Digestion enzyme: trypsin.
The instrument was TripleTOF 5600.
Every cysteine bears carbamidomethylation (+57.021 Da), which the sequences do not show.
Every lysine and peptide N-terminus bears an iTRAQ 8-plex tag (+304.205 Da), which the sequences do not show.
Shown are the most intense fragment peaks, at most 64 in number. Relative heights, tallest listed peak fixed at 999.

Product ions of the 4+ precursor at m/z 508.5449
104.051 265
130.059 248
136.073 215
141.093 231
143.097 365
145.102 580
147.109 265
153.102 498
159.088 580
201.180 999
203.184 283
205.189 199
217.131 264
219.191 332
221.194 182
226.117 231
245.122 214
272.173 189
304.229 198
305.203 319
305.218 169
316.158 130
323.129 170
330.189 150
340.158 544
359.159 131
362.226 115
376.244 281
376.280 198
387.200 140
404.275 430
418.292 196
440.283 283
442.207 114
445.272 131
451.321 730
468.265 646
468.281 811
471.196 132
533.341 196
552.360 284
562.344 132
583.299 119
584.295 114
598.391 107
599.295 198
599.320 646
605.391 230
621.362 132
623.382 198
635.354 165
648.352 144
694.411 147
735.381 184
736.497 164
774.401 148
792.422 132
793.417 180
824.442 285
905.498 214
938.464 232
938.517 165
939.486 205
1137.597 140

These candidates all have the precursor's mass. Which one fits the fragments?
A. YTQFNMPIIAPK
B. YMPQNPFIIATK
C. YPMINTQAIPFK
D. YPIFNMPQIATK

B.

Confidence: very high
Marked peaks: 468.281 b1, 451.321 y1, 599.320 b2, 824.442 b4, 552.360 y2, 440.283 a1, 104.051 Imm-M, 938.464 b5, 605.391 y3-H2O, 136.073 Imm-Y, 736.497 y4